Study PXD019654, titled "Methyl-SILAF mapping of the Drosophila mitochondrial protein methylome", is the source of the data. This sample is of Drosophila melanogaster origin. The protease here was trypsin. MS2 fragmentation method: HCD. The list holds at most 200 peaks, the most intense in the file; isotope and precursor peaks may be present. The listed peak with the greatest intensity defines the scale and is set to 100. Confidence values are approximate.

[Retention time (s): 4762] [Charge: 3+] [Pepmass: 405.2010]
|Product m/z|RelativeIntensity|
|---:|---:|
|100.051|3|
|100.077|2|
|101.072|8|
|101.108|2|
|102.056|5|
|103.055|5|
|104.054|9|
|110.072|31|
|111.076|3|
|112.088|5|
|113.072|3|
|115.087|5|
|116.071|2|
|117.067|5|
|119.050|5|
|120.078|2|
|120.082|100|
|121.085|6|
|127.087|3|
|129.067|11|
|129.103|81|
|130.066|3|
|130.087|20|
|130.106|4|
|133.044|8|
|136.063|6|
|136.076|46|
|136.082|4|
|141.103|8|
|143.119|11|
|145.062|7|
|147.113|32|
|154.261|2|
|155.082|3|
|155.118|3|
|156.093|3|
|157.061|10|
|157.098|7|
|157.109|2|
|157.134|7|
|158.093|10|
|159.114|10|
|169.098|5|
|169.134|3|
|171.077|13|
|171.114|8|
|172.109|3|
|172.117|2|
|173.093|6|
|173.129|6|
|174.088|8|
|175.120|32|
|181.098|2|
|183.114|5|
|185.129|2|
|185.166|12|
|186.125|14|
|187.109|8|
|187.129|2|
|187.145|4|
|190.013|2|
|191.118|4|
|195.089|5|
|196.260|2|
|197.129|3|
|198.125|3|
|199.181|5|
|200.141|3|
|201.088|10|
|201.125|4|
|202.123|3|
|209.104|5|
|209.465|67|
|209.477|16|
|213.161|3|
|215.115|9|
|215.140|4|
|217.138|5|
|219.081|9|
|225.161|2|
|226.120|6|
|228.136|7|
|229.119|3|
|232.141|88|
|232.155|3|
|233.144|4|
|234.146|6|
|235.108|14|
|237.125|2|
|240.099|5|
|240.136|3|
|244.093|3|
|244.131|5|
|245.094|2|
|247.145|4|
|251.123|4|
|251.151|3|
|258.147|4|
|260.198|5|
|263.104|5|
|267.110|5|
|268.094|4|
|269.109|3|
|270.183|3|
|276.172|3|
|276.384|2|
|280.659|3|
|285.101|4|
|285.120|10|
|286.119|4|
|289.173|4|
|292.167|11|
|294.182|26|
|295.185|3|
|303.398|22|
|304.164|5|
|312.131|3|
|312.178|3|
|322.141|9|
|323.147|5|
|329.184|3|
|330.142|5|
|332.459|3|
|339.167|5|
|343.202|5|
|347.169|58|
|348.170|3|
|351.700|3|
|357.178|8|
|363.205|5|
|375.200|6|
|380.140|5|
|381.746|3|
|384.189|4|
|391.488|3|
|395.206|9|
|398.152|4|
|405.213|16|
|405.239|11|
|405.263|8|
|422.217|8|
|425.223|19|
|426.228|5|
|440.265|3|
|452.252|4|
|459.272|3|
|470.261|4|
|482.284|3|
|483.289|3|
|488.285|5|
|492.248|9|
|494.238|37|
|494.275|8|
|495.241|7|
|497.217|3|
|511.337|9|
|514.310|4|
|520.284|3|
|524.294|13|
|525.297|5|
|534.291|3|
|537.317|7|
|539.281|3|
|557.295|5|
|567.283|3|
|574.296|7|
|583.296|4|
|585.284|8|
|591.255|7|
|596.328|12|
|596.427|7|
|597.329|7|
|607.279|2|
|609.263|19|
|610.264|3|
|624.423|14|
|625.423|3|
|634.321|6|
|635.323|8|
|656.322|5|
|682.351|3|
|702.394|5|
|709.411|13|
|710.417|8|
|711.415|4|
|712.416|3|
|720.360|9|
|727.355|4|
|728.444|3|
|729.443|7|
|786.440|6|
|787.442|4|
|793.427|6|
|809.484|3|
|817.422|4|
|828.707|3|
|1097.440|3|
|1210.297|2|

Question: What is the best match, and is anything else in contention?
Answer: YKAELDFDGR (0.99)

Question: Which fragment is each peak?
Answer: imm F = 120.082, y2 = 232.141, y3 = 347.169, imm Y = 136.076, y4 = 494.238, y1 = 175.120, y5 = 609.263, b2 = 292.167, y1-NH3 = 158.093, b4 = 492.248, b6 = 720.360, y2-NH3 = 215.115, y3++ = 174.088, y4 isotope = 495.241, y5-H2O = 591.255, imm F isotope = 121.085, imm R-NH3 = 112.088, imm E = 102.056, y3-NH3 = 330.142, b3 = 363.205, y2 isotope = 233.144, y5 isotope = 610.264, y3 isotope = 348.170, internal KAE = 329.184, imm K = 101.108, y1-H2O = 157.109

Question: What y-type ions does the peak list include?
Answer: y1, y2, y3, y4 and y5.

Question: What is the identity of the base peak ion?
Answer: Identity of m/z 120.082: imm F - the immonium ion of phenylalanine.

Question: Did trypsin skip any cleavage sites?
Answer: 1 skipped, after K2.